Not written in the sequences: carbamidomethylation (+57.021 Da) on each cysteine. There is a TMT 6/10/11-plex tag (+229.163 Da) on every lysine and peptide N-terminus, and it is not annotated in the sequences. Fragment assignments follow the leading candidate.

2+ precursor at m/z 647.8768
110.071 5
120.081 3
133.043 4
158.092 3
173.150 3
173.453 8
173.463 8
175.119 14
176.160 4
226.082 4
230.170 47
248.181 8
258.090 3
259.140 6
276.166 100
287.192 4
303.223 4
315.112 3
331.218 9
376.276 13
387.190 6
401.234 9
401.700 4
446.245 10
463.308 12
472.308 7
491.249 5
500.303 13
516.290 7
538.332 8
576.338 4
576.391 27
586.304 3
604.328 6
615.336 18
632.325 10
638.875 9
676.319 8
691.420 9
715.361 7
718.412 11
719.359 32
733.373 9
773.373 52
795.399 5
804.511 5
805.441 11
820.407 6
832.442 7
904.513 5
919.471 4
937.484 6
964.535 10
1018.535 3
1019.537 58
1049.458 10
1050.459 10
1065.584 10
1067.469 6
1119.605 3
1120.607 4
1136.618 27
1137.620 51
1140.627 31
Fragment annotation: 133.043 = immonium C(cam), 230.170 = whole tag, 303.223 = a1, 331.218 = b1, 376.276 = y1, 463.308 = y2, 491.249 = b2, 576.338 = a3, 576.391 = y3, 604.328 = b3, 638.875 = parent-18(2+), 691.420 = y4, 719.359 = b4, 804.511 = y5, 832.442 = b5, 919.471 = b6, 964.535 = y6
Assignment: TCLDLSK
Confidence in the match: 0.99
Modifications: only the fixed ones | Calculated monoisotopic mass: 1293.7368 Da | Intensity explained: 25% | Source protein: Islet cell autoantigen 1 (ICA1, Q05084) | Location: 69-75 | Organism: Homo sapiens | Observed mass: 1293.739 Da

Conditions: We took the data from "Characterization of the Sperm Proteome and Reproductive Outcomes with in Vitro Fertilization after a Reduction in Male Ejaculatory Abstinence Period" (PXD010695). The analysed material came from Homo sapiens. Recorded for this sample: material: sperm from semen; clinical group: normal. Digestion of the proteins employed trypsin. Setup: Orbitrap Fusion, HCD.